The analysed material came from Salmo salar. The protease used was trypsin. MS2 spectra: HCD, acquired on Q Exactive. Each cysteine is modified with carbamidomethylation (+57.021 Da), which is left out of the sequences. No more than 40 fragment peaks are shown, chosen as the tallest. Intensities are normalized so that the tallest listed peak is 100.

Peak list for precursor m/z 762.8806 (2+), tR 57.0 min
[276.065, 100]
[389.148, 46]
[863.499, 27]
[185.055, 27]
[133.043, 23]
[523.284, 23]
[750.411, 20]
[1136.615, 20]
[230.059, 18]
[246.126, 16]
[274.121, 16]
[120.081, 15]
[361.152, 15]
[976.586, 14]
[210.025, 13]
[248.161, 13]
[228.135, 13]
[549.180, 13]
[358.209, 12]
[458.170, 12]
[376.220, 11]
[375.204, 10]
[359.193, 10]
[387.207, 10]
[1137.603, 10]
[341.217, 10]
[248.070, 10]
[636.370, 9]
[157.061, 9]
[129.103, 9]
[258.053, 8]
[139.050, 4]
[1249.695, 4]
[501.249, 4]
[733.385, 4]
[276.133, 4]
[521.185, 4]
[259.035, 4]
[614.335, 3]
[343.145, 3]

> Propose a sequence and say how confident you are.
CDICILNLFQTK
Reliability: 99%

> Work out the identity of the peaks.
b2 = 276.065 | b3 = 389.148 | y7 = 863.499 | a1 = 133.043 | y4 = 523.284 | y6 = 750.411 | y9 = 1136.615 | internal IC-CO = 246.126 | internal IC = 274.121 | imm. F = 120.081 | a3 = 361.152 | y8 = 976.586 | y2 = 248.161 | internal LN = 228.135 | b4 = 549.180 | y3-H2O = 358.209 | y3 = 376.220 | internal NLF = 375.204 | y3-NH3 = 359.193 | internal ICI = 387.207 | internal ILN = 341.217 | a2 = 248.070 | y5 = 636.370 | y1-H2O = 129.103 | b2-H2O = 258.053 | y10 = 1249.695 | internal CILN = 501.249 | y6-NH3 = 733.385 | internal FQ = 276.133 | a4 = 521.185